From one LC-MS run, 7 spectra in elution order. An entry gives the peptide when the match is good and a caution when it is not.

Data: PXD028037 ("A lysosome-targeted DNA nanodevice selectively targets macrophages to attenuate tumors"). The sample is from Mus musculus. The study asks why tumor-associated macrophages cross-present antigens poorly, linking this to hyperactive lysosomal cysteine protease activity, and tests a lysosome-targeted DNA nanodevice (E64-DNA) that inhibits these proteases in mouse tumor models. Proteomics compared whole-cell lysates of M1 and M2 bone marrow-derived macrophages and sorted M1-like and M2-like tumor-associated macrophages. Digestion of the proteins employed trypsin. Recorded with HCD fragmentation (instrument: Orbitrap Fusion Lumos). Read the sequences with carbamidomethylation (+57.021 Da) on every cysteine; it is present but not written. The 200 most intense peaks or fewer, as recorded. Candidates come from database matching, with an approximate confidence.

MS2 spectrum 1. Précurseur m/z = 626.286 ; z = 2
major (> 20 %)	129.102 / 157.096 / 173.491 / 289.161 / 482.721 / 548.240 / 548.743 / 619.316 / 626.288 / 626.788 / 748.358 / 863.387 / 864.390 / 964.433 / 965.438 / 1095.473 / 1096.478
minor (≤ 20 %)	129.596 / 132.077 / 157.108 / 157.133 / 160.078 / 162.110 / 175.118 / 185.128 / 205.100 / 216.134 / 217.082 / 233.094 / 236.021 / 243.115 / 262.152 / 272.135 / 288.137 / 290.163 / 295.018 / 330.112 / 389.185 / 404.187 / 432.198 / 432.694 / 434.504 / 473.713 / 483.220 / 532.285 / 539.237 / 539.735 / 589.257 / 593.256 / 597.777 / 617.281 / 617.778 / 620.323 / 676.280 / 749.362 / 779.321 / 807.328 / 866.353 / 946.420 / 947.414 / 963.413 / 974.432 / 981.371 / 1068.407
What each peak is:
- y1+ +R, 175.118
- y2+ +N, 289.161
- y3+ +D, 404.187
- y4+ +K, 532.285
- y5+ +S, 619.316
- y6+ +E, 748.358
- y7+ +D, 863.387
- y7++, 432.198
- y8+ +T, 964.433
- y8++, 482.721
- y9+ +M, 1095.473
- y9++, 548.240
- y10++ +V, 597.777
- b2+ +GV, 157.096
- b3+ +M, 288.137
- b4+ +T, 389.185
- b9+, 963.413
- y1-H2O+, 157.108
- y2-NH3+, 272.135
- y8-H2O+, 946.420
- y8-NH3+, 947.414
- y8-H2O++, 473.713
- y10-NH3++, 589.257
- a2+, 129.102
- parent-H2O++, 617.281
- parent++, 626.288
- internal MT-CO, 205.100
- internal SK, 216.134
- internal TD, 217.082
- internal MT, 233.094
- y2+ isotope, 290.163
- y8++ isotope, 483.220
- y9++ isotope, 548.743
- parent-H2O++ isotope, 617.778
- y5+ isotope, 620.323
- parent++ isotope, 626.788
- y6+ isotope, 749.362
- y7+ isotope, 864.390
- y8+ isotope, 965.438
- y9+ isotope, 1096.478
Top hit: GVMTDESKDNR
Match confidence: near certain, 99%
Close rivals: none found
Chemical formula: C48H82N16O21S
Stretches of unproven order: none

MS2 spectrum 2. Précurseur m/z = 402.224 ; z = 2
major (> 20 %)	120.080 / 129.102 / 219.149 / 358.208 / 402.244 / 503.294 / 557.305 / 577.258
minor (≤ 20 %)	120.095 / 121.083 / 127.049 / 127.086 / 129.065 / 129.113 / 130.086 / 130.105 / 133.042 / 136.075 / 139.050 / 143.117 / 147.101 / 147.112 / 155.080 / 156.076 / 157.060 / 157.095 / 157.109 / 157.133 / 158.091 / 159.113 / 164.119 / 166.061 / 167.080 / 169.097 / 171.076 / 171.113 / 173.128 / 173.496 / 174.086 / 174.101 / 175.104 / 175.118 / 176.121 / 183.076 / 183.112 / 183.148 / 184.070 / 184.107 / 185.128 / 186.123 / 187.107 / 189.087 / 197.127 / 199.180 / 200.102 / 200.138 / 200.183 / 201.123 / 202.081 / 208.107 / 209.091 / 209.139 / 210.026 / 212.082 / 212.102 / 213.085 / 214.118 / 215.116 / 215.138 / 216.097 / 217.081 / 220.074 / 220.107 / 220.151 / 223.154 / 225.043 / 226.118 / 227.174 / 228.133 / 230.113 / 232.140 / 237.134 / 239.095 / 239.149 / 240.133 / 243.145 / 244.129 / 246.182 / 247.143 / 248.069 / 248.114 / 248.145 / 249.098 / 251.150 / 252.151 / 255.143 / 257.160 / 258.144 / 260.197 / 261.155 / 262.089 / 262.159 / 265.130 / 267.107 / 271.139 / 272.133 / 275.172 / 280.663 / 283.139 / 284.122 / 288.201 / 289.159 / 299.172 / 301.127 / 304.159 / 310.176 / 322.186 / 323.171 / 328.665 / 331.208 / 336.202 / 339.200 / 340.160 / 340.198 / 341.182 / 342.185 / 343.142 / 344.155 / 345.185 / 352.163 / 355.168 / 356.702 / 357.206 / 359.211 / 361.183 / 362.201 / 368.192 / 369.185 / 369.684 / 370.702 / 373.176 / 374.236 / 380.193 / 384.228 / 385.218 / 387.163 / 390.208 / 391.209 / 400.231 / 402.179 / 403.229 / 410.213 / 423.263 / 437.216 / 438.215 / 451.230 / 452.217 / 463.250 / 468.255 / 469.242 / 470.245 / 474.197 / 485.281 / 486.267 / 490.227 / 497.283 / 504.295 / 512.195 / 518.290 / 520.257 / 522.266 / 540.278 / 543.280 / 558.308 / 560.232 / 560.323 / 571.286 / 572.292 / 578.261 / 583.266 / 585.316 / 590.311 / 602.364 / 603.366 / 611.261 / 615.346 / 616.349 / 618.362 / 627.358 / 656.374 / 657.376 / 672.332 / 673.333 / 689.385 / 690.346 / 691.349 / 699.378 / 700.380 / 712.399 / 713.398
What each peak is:
- y1+ +K, 147.112
- y2+ +N, 261.155
- y3+ +P, 358.208
- y4+ +Q, 486.267
- y5+ +A, 557.305
- y6+ +V, 656.374
- b2+ +FV, 247.143
- y1-H2O+, 129.102
- y1-NH3+, 130.086
- y2-H2O+, 243.145
- y2-NH3+, 244.129
- y3-H2O+, 340.198
- y3-NH3+, 341.182
- y4-H2O+, 468.255
- y4-NH3+, 469.242
- y5-NH3+, 540.278
- a2+, 219.149
- internal VA-CO, 143.117
- internal VA, 171.113
- internal PN-CO, 184.107
- internal AQ, 200.102
- internal PN, 212.102
- internal QP, 226.118
- internal VAQ, 299.172
- internal QPN, 340.160
- Imm-F, 120.080
- Imm-F isotope, 121.083
- y1-H2O+ isotope, 130.105
- a2+ isotope, 220.151
- b2+ isotope, 248.145
- y2+ isotope, 262.159
- y3-NH3+ isotope, 342.185
- y3+ isotope, 359.211
- y4-NH3+ isotope, 470.245
- y5+ isotope, 558.308
- y6+ isotope, 657.376
Top hit: FVAQPNK
Match confidence: near certain, 99%
Close rivals: none found
Chemical formula: C37H58N10O10
Stretches of unproven order: none
Likely interfering peptide: ILSEEGR, charge 2, m/z 402.22; its peaks: y1+ 175.118, b2+ 227.174, y2+ 232.140, y3+ 361.183, y4+ 490.227, b5+ 572.292, y5+ 577.258, y6+ 690.346

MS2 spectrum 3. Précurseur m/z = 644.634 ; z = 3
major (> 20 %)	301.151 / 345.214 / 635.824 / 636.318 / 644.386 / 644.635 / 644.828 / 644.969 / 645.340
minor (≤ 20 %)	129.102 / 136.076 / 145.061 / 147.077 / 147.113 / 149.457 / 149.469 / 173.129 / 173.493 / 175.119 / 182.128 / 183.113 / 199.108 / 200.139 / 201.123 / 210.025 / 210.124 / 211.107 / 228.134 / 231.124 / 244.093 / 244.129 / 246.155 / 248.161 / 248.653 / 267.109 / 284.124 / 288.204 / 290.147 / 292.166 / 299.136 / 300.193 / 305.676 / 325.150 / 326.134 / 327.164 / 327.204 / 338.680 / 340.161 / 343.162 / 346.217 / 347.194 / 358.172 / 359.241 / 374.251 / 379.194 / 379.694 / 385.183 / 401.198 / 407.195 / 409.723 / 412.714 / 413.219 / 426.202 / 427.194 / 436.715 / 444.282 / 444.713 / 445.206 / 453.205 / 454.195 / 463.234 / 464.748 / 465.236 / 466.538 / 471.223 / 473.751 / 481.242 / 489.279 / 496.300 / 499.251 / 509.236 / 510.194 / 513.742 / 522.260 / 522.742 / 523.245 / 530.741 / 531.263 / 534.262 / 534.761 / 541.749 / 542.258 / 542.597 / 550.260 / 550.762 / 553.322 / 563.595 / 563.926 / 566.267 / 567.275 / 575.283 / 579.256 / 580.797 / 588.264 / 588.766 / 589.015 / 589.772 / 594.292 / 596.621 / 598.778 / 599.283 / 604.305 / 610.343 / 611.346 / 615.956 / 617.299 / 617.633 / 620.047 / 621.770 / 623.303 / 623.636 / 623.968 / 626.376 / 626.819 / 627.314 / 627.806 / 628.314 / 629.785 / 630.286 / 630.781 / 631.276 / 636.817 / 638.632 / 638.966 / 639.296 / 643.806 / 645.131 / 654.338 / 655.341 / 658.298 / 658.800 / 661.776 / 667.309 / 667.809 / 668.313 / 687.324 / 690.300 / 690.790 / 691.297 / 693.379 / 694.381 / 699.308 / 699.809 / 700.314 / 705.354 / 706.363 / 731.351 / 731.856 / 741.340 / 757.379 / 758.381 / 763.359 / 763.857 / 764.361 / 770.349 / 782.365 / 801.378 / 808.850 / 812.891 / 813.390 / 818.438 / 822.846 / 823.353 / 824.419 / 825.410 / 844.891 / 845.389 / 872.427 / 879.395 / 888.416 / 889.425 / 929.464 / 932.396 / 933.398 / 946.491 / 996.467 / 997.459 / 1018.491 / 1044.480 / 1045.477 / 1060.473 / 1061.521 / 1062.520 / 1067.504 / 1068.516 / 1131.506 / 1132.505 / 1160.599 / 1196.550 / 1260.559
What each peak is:
- y1+ +R, 175.119
- y2+ +I, 288.204
- y3+ +A, 359.241
- y4+ +H, 496.300
- y4++, 248.653
- y5+ +G, 553.322
- y6+ +G, 610.343
- y6++, 305.676
- y7+ +M(ox), 757.379
- y7++, 379.194
- y8+ +M, 888.416
- y8++, 444.713
- y10+ +GD, 1060.473
- y10++, 530.741
- y11+ +A, 1131.506
- y12+ +E, 1260.559
- y13++ +H, 699.308
- y14++ +K, 763.359
- y15++ +Y, 844.891
- y15+++, 563.595
- y16+++ +V, 596.621
- b2+ +SG, 145.061
- b3+ +V, 244.129
- b4+ +Y, 407.195
- b7++ +KHE, 401.198
- b8+ +A, 872.427
- b8++, 436.715
- b9++ +G, 465.236
- b10+ +D, 1044.480
- b10++, 522.742
- b11++ +M, 588.264
- b12++ +M(ox), 661.776
- b13++ +G, 690.300
- b16++ +GHA, 822.846
- b17++ +I, 879.395
- y7-CH4SO+, 693.379
- y7-CH4SO++, 347.194
- y8-CH4SO+, 824.419
- y8-CH4SO++, 412.714
- y10-CH4SO+, 996.467
- y11-CH4SO+, 1067.504
- y12-CH4SO+, 1196.550
- y12-H2O++, 621.770
- y13-CH4SO++, 667.309
- y13-NH3++, 690.790
- y15-CH4SO++, 812.891
- b6-H2O+, 654.338
- b10-H2O++, 513.742
- b11-H2O++, 579.256
- parent-CH4SO+++, 623.303
- parent-H2O+++, 638.632
- parent+++, 644.635
- internal AGD, 244.093
- Imm-Y, 136.076
- y7++ isotope, 379.694
- y8-CH4SO++ isotope, 413.219
- b10++ isotope, 523.245
- y15+++ isotope, 563.926
- b11++ isotope, 588.766
- y6+ isotope, 611.346
- parent-CH4SO+++ isotope, 623.636
- parent-CH4SO+++ 2nd isotope, 623.968
- parent-H2O+++ isotope, 638.966
- parent-H2O+++ 2nd isotope, 639.296
- parent+++ isotope, 644.969
- b6-H2O+ isotope, 655.341
- y13-CH4SO++ isotope, 667.809
- y13-CH4SO++ 2nd isotope, 668.313
- y13-NH3++ isotope, 691.297
- y7-CH4SO+ isotope, 694.381
- y13++ isotope, 699.809
- y13++ 2nd isotope, 700.314
- y7+ isotope, 758.381
- y14++ isotope, 763.857
- y14++ 2nd isotope, 764.361
- y15-CH4SO++ isotope, 813.390
- b16++ isotope, 823.353
- y15++ isotope, 845.389
- y8+ isotope, 889.425
- b10+ isotope, 1045.477
- y11-CH4SO+ isotope, 1068.516
- y11+ isotope, 1132.505
Top hit: SGVYKHEAGDMM(ox)GGHAIR
Match confidence: near certain, 99%
Close rivals: none found
Chemical formula: C80H126N26O26S2
Stretches of unproven order: S1-G2

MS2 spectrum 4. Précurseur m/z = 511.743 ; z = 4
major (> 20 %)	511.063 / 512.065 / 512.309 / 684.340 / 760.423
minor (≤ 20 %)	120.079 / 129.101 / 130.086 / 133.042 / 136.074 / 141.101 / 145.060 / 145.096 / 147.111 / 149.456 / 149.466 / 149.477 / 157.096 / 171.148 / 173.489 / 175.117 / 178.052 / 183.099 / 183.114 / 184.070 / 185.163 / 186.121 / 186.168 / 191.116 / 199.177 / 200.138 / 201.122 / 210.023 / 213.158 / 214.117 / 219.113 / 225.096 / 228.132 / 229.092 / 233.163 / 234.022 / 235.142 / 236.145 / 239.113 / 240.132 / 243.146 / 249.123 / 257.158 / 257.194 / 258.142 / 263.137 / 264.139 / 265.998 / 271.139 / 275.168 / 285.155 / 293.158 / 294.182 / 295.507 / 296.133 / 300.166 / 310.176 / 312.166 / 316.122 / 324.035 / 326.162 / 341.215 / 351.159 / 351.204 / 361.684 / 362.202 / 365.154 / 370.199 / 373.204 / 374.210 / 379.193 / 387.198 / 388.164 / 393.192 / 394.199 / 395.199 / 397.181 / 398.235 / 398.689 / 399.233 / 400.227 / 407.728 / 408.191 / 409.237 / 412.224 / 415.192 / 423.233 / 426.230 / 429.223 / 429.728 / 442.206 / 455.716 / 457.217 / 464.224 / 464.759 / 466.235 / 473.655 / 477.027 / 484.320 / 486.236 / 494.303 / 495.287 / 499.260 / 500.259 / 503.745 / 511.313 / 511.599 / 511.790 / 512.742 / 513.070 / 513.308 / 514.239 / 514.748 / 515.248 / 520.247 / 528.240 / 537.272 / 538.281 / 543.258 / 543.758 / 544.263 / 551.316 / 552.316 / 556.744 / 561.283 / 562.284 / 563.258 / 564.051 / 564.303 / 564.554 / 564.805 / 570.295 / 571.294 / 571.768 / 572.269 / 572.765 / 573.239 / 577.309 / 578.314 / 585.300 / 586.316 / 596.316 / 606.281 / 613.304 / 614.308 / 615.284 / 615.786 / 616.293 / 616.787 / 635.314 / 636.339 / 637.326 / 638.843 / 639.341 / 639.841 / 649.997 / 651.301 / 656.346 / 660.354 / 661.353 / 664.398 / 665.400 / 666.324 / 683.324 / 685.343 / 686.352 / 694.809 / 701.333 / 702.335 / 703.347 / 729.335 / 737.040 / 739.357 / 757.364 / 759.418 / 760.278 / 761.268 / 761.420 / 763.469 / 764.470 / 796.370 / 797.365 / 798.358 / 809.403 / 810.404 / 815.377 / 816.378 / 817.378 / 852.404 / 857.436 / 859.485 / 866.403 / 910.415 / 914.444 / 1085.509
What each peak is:
- y1+ +K, 147.111
- y2+ +Q, 275.168
- y3+ +H, 412.224
- y4+ +S, 499.260
- y5+ +A, 570.295
- y6+ +M, 701.333
- y8+ +VN, 914.444
- y9++ +G, 486.236
- y10++ +G, 514.748
- y11+ +G, 1085.509
- y11++, 543.258
- y12++ +G, 571.768
- b2+ +AF, 219.113
- b4+ +TH, 457.217
- b5+ +G, 514.239
- b6+ +V, 613.304
- b7+ +A, 684.340
- b8+ +M, 815.377
- b8++, 408.191
- b14++, 615.284
- y1-H2O+, 129.101
- y1-NH3+, 130.086
- y2-H2O+, 257.158
- y2-NH3+, 258.142
- y3-NH3+, 395.199
- y6-H2O+, 683.324
- y7-NH3+, 798.358
- y12-NH3++, 563.258
- b7-H2O+, 666.324
- b12-H2O++, 528.240
- b13-H2O++, 556.744
- b14-H2O++, 606.281
- a2+, 191.116
- a4+, 429.223
- a7+, 656.346
- internal GGV, 214.117
- internal GGGG, 229.092
- internal GVN, 271.139
- internal THG, 296.133
- Imm-F, 120.079
- y4+ isotope, 500.259
- y10++ isotope, 515.248
- y11++ isotope, 543.758
- y11++ 2nd isotope, 544.263
- y5+ isotope, 571.294
- y12++ isotope, 572.269
- b6+ isotope, 614.308
- b14++ isotope, 615.786
- b14++ 2nd isotope, 616.293
- b7+ isotope, 685.343
- b7+ 2nd isotope, 686.352
- y6+ isotope, 702.335
- b8+ isotope, 816.378
- b8+ 2nd isotope, 817.378
Top hit: AFTHGVAMSGGGGVNMASHQK
Match confidence: near certain, 99%
Close rivals: none found
Chemical formula: C85H134N28O27S2
Stretches of unproven order: A1-F2, T3-H4
Likely interfering peptide: LNCVNTFR, charge 2, m/z 512.26; its peaks: y1+ 175.117, b2+ 228.132, b3+ 388.164, y3+ 423.233, y4+ 537.272, y5+ 636.339, y6+ 796.370, y7+ 910.415

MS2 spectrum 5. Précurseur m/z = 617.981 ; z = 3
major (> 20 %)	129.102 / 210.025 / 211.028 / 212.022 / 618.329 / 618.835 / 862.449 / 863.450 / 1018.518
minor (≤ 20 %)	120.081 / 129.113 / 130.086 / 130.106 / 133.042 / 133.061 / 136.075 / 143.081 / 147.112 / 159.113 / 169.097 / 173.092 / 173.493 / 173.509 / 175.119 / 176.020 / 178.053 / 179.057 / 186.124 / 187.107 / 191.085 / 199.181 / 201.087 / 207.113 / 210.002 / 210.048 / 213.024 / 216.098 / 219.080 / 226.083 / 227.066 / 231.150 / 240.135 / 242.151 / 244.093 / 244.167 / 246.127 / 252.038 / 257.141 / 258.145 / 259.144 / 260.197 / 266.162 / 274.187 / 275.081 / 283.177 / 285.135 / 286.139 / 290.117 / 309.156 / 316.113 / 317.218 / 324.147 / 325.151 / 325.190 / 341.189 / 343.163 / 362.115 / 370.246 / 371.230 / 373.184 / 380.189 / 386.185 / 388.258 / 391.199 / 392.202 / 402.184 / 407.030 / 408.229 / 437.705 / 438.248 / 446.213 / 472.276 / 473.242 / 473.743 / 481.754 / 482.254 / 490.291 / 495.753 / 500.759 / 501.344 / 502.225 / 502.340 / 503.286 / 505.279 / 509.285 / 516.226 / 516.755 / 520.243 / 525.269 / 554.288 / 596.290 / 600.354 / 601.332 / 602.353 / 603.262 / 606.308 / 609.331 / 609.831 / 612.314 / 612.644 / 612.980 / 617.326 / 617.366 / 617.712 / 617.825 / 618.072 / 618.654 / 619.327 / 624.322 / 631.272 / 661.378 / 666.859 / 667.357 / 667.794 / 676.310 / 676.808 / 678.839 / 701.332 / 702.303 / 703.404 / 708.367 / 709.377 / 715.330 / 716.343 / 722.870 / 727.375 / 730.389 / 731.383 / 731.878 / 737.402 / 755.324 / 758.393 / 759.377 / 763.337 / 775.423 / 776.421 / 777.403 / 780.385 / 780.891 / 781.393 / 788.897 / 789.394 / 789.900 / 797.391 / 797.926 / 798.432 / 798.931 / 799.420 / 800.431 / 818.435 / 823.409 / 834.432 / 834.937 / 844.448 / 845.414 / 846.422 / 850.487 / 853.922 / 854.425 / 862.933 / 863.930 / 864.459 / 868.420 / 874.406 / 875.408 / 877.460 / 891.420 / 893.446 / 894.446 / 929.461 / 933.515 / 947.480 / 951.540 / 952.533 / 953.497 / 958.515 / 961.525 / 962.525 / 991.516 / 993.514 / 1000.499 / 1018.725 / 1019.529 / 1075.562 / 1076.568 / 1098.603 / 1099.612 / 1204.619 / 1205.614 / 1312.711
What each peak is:
- y1+ +K, 147.112
- y2+ +L, 260.197
- y3+ +Q, 388.258
- y4+ +I, 501.344
- y5+ +C, 661.378
- y6+ +N, 775.423
- y7+ +S, 862.449
- y8+ +V, 961.525
- y9+ +N, 1075.562
- y10+ +E, 1204.619
- y11++ +K, 666.859
- y12++ +E, 731.383
- y13++ +D, 788.897
- b3+ +KFD, 391.199
- b4+ +E, 520.243
- b7+ +KEN, 891.420
- b7++, 446.213
- b8++ +V, 495.753
- b10++ +SN, 596.290
- b11++ +C, 676.310
- y1-H2O+, 129.102
- y1-NH3+, 130.086
- y3-H2O+, 370.246
- y3-NH3+, 371.230
- y6-NH3+, 758.393
- y7-H2O+, 844.448
- y7-NH3+, 845.414
- y12-NH3++, 722.870
- y13-NH3++, 780.385
- y14-NH3++, 853.922
- b2-NH3+, 259.144
- b3-H2O+, 373.184
- b4-H2O+, 502.225
- b6-H2O+, 759.377
- b6-H2O++, 380.189
- b7-NH3+, 874.406
- b7-NH3++, 437.705
- b11-NH3++, 667.794
- parent-NH3+++, 612.314
- internal ENV-H2O, 325.151
- internal ENV, 343.163
- internal SNC, 362.115
- internal CIQ, 402.184
- internal NCIQ, 516.226
- Imm-F, 120.081
- Imm-C(cam), 133.042
- y1-H2O+ isotope, 130.106
- b3+ isotope, 392.202
- parent-NH3+++ isotope, 612.644
- parent-NH3+++ 2nd isotope, 612.980
- y11++ isotope, 667.357
- b11++ isotope, 676.808
- y12++ isotope, 731.878
- y6+ isotope, 776.421
- y13-NH3++ isotope, 780.891
- y13-NH3++ 2nd isotope, 781.393
- y13++ isotope, 789.394
- y13++ 2nd isotope, 789.900
- y14-NH3++ isotope, 854.425
- y7+ isotope, 863.450
- y7+ 2nd isotope, 864.459
- b7-NH3+ isotope, 875.408
- y8+ isotope, 962.525
- y9+ isotope, 1076.568
- y10+ isotope, 1205.614
Top hit: KFDEKENVSNCIQLK
Match confidence: near certain, 99%
Close rivals: none found
Chemical formula: C79H130N22O27S
Stretches of unproven order: K1-F2
Likely interfering peptide: SMAEDTVDAAVK, charge 2, m/z 618.79; its peaks: b2+ 219.080, b3+ 290.117, y3+ 317.218, y5+ 503.286, y6+ 602.353, y7+ 703.404, y8+ 818.435, y9+ 947.480, y10+ 1018.518

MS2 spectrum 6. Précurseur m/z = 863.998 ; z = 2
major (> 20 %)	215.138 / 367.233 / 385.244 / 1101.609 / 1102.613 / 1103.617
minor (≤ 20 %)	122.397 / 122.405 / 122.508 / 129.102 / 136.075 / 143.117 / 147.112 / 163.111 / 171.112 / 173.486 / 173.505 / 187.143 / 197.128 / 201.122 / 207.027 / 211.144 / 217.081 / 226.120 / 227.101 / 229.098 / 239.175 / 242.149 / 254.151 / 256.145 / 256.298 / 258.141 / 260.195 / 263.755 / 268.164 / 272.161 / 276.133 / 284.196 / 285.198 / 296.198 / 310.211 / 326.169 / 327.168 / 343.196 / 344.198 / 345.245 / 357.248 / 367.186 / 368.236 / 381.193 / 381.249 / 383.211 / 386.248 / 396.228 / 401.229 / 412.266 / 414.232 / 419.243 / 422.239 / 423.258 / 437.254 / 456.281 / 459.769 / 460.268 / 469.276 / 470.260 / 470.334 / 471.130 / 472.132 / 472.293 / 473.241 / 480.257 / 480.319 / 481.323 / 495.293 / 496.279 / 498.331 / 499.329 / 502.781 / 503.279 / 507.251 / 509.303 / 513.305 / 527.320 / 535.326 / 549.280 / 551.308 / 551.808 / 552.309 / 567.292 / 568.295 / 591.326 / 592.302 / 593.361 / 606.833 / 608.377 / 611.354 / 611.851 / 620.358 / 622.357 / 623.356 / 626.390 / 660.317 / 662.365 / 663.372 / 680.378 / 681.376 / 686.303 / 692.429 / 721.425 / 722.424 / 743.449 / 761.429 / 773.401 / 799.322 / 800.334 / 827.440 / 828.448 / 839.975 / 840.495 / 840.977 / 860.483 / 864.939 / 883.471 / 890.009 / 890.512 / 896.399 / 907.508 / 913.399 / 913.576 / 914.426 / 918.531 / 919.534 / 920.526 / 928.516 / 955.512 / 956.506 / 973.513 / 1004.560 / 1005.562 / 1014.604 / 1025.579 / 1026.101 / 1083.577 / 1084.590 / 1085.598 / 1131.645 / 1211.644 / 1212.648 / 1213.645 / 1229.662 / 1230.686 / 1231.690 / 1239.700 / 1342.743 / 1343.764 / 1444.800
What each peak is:
- y1+ +K, 147.112
- y3+ +FQ, 422.239
- y4+ +I, 535.326
- y5+ +S, 622.357
- y6+ +V, 721.425
- y7+ +W, 907.508
- y8+ +P, 1004.560
- y8++, 502.781
- y9+ +P, 1101.609
- y9++, 551.308
- y10+ +Q, 1229.662
- y11+ +L, 1342.743
- b2+ +AV, 171.112
- b3+ +I, 284.196
- b4+ +T, 385.244
- b5+ +L, 498.331
- b6+ +Q, 626.390
- y1-H2O+, 129.102
- y2-NH3+, 258.141
- y10-H2O+, 1211.644
- y10-NH3+, 1212.648
- y10-NH3++, 606.833
- b4-H2O+, 367.233
- b5-H2O+, 480.319
- b6-H2O+, 608.377
- a2+, 143.117
- internal IT-CO, 187.143
- internal IT-H2O, 197.128
- internal SI, 201.122
- internal IT, 215.138
- internal QP, 226.120
- internal LQ, 242.149
- internal FQ, 276.133
- internal TLQ, 343.196
- internal PPW, 381.193
- internal PWV, 383.211
- internal ITLQ, 456.281
- internal PPWV, 480.257
- internal PPWVS, 567.292
- internal PPWVSI, 680.378
- b3+ isotope, 285.198
- internal TLQ isotope, 344.198
- b4-H2O+ isotope, 368.236
- b4+ isotope, 386.248
- b5-H2O+ isotope, 481.323
- y8++ isotope, 503.279
- y9++ isotope, 551.808
- y9++ 2nd isotope, 552.309
- internal PPWVS isotope, 568.295
- y5+ isotope, 623.356
- internal PPWVSI isotope, 681.376
- y6+ isotope, 722.424
- y8+ isotope, 1005.562
- y9+ isotope, 1102.613
- y9+ 2nd isotope, 1103.617
- y10-NH3+ isotope, 1213.645
Top hit: AVITLQPPWVSIFQK
Match confidence: near certain, 99%
Close rivals: none found
Chemical formula: C84H131N19O20
Stretches of unproven order: A1-V2, F13-Q14
Likely interfering peptide: CITDPQTGLCLLPLK, charge 2, m/z 864.96; its peaks: y2+ 260.195, y3+ 357.248, y4+ 470.334, y6+ 743.449, y9+ 1014.604

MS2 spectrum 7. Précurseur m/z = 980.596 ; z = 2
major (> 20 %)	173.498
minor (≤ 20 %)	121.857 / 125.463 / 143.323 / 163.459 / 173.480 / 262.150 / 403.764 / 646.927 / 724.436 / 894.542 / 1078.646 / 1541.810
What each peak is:
- y6+, 724.436
- y8+ +GL, 894.542
- y10+ +AL, 1078.646
Top hit: TASPLVISIALGLPIPEIR
Match confidence: toss-up, 60%
Close rivals: anything else - toss-up, 40%